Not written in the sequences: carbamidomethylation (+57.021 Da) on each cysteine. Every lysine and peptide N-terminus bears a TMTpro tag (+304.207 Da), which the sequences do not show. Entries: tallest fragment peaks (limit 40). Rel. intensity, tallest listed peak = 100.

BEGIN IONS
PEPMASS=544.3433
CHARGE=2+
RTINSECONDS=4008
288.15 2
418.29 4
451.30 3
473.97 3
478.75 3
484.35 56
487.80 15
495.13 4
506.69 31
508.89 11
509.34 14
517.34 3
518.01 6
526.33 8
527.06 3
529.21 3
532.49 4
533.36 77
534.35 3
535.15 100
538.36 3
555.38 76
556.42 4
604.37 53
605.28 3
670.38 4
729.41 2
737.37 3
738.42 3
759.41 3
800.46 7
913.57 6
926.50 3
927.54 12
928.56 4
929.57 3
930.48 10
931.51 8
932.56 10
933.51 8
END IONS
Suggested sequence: LDPVALR
Est. probability: 0.98
Cleavages seen: 5 of 6
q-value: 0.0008
Species: Streptomyces formicae
Neutral mass: 1086.672 Da
Stretches of unproven order: P3-V4
Fragment matches: 288.15 [y2], 418.29 [b1], 533.36 [b2], 534.35 [b2 13C], 535.15 [parent-H2O 2+], 538.36 [y5-NH3], 555.38 [y5], 556.42 [y5 13C], 670.38 [y6], 729.41 [b4], 800.46 [b5], 913.57 [b6]

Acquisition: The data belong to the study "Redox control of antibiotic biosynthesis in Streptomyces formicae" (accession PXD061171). The sample was obtained from Streptomyces formicae. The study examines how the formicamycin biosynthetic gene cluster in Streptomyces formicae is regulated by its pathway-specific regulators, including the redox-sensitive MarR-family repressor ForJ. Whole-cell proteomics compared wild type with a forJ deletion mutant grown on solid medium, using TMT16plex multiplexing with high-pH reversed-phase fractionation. The sample: material: whole-cell biomass; medium: SFM agar; time: 5 days growth. Proteins were digested with trypsin. MS/MS on Orbitrap Eclipse, fragmentation by CID. Fragment tolerance: 0.5 m/z.